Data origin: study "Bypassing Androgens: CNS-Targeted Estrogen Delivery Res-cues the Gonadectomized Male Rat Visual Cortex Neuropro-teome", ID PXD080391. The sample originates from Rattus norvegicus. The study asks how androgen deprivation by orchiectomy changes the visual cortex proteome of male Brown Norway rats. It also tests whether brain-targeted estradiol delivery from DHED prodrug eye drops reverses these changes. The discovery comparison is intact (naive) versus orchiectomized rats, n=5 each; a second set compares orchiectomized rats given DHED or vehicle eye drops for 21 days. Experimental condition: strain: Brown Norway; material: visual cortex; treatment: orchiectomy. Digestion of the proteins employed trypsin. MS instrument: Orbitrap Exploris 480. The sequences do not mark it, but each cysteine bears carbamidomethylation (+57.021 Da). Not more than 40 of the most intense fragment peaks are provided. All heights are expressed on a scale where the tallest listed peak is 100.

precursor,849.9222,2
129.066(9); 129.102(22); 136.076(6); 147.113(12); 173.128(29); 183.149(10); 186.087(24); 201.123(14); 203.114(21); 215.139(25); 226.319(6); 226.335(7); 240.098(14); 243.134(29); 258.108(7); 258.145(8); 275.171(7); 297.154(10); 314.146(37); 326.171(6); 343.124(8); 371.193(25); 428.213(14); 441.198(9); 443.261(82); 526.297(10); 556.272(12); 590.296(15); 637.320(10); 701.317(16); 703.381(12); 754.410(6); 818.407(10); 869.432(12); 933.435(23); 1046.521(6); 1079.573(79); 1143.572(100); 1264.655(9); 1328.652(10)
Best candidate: LEQGQPIDDLM[+15.9949]PAQK (0.99)
Mods: oxidation on M11
Calculated monoisotopic mass: 1697.8294 Da
Precursor mass error: +0.2 ppm
Bonds covered: 12 of 14
Measured neutral mass: 1697.830 Da
Order not shown by the fragments: L1-E2, P12-A13
Labelled peaks: [(1143.572, "y10"), (443.261, "y4"), (1079.573, "y10-64"), (314.146, "int QGQ"), (243.134, "b2"), (371.193, "b3"), (215.139, "a2"), (186.087, "int QG"), (933.435, "y8"), (129.102, "y1-18"), (701.317, "int PIDDLM[+15.9949]"), (590.296, "y5"), (240.098, "int EQ-18"), (428.213, "b4"), (703.381, "y6"), (147.113, "y1"), (556.272, "b5"), (869.432, "y8-64"), (818.407, "y7"), (526.297, "y5-64"), (1328.652, "y12"), (297.154, "int PAQ"), (1264.655, "y12-64"), (441.198, "int PIDD"), (258.145, "y2-17"), (258.108, "int EQ"), (275.171, "y2"), (754.410, "y7-64"), (1046.521, "y9"), (326.171, "int PID")]